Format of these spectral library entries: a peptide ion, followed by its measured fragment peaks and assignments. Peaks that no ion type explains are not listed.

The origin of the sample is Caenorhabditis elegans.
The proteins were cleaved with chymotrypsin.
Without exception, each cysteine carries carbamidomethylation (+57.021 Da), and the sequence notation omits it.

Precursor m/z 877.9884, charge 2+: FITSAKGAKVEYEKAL
171.0768,"7" (internal-TS-H2O)
189.0868,"6" (internal-TS)
200.1396,"12" (internal-AK)
215.1392,"8" (internal-IT)
233.1650,"100" (a2)
242.1136,"12" (internal-TSA-H2O)
260.1242,"7" (internal-TSA)
261.1602,"44" (b2)
265.1179,"6" (internal-EY-CO)
293.1137,"5" (internal-EY)
331.2344,"23" (y3)
344.1968,"9" (b3-H2O)
362.2080,"14" (b3)
385.2546,"9" (internal-KGAK)
388.2222,"8" (internal-TSAK)
431.2289,"11" (b4-H2O)
449.2407,"6" (b4)
460.2768,"9" (y4)
492.2452,"6" (internal-YEKA)
502.2665,"10" (b5-H2O)
520.2759,"5" (b5)
758.4268,"7" (b8-H2O)
851.4526,"6" (y7)
1003.5941,"8" (b10)
1107.6042,"12" (y10)
1132.6399,"13" (b11)
1235.7078,"8" (y11)
1295.7017,"9" (b12)
1306.7423,"7" (y12)
1393.7721,"9" (y13)
1424.7471,"20" (b13)
1494.8141,"14" (y14)
1605.8595,"10" (b15-H2O)
1623.8739,"17" (b15)
Match confidence: 99%

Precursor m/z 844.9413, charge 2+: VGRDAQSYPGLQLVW
155.0816,"9" (internal-PG)
159.0918,"3" (W immonium)
171.1128,"2" (internal-GL)
185.1650,"5" (internal-LV-CO)
205.0972,"15" (y1)
213.1599,"3" (internal-LV)
242.1501,"11" (internal-LQ)
268.1658,"12" (internal-PGL)
299.1716,"2" (internal-GLQ)
304.1661,"10" (y2)
313.1984,"2" (b3)
341.2188,"4" (internal-QLV)
396.2247,"42" (internal-PGLQ)
428.2257,"3" (b4)
430.2073,"2" (b8-H2O(2+))
439.2122,"3" (b8(2+))
499.2633,"3" (b5)
509.3091,"11" (internal-PGLQL)
608.3778,"5" (internal-PGLQLV)
686.3604,"6" (a7)
696.3444,"6" (b7-H2O)
714.3538,"16" (b7)
812.4682,"3" (y7)
849.4223,"51" (a8)
859.4075,"8" (b8-H2O)
877.4171,"100" (b8)
1003.4965,"3" (a10)
1013.4837,"4" (b10-H2O)
1031.4916,"40" (b10)
1116.5800,"32" (a11)
1126.5657,"4" (b11-H2O)
1144.5750,"38" (b11)
1244.6401,"20" (y11-NH3)
1272.6345,"41" (b12)
1357.7251,"27" (a13)
1367.6995,"3" (b13-H2O)
1385.7198,"19" (b13)
1456.7937,"5" (a14)
1484.7858,"3" (b14)
Match confidence: 99%

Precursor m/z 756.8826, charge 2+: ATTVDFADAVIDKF
145.0971,"18" (a2)
155.0815,"20" (b2-H2O)
166.0862,"14" (y1)
173.0921,"21" (b2)
256.1293,"100" (b3-H2O)
258.1087,"17" (internal-ADA)
274.1396,"12" (b3)
286.1397,"20" (internal-DAV)
294.1814,"43" (y2)
298.1399,"8" (internal-TVD-H2O)
316.1503,"28" (internal-TVD)
334.1398,"29" (internal-DFA)
355.1977,"12" (b4-H2O)
357.1771,"28" (internal-ADAV)
357.2135,"18" (internal-IDK)
399.2241,"9" (internal-DAVI)
405.1773,"21" (internal-FADA)
409.2085,"44" (y3)
449.1664,"24" (internal-DFAD)
522.2922,"56" (y4)
621.3610,"16" (y5)
692.3972,"25" (y6)
807.4241,"25" (y7)
878.4611,"32" (y8)
1025.5295,"25" (y9)
1122.5435,"8" (y10-H2O)
1140.5541,"67" (y10)
1239.6266,"20" (y11)
1340.6704,"10" (y12)
Match confidence: 99%

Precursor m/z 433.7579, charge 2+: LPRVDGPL
127.0866,"3" (internal-GP-CO)
155.0814,"4" (internal-GP)
183.1489,"3" (a2)
229.1545,"20" (y2)
254.1611,"4" (internal-PR)
286.1759,"3" (y3)
319.6845,"2" (b6(2+))
349.2350,"2" (b3-H2O)
367.2448,"4" (b3)
368.2110,"1" (b7(2+))
371.2042,"2" (internal-RVD)
428.2255,"2" (internal-RVDG)
438.3181,"2" (a4)
466.3143,"1" (b4)
468.2563,"18" (internal-PRVD)
525.2776,"37" (internal-PRVDG)
581.3406,"23" (b5)
610.3671,"15" (a6)
620.3513,"3" (b6-H2O)
622.3310,"6" (internal-PRVDGP)
638.3619,"100" (b6)
656.3723,"8" (y6)
735.4146,"5" (b7)
753.4249,"45" (y7)
Match confidence: 99%

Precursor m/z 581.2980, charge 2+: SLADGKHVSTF
110.0713,"4" (H immonium)
120.0808,"6" (F immonium)
159.1129,"4" (internal-VS-CO)
161.0921,"2" (internal-ST-CO)
166.0859,"15" (y1)
173.1286,"100" (a2)
187.1077,"4" (internal-VS)
189.0872,"6" (internal-ST)
201.1236,"36" (b2)
209.1400,"3" (internal-HV-CO)
237.1348,"11" (internal-HV)
249.1237,"11" (y2-H2O)
267.1343,"14" (y2)
272.1609,"5" (b3)
388.2133,"2" (y7(2+))
422.2518,"6" (internal-GKHV)
445.7220,"2" (y8(2+))
590.2968,"12" (y5)
691.3527,"15" (b7-H2O)
775.4097,"7" (y7)
808.4312,"6" (b8)
890.4371,"9" (y8)
895.4625,"2" (b9)
943.4650,"3" (y9-H2O)
961.4744,"22" (y9)
Match confidence: 99%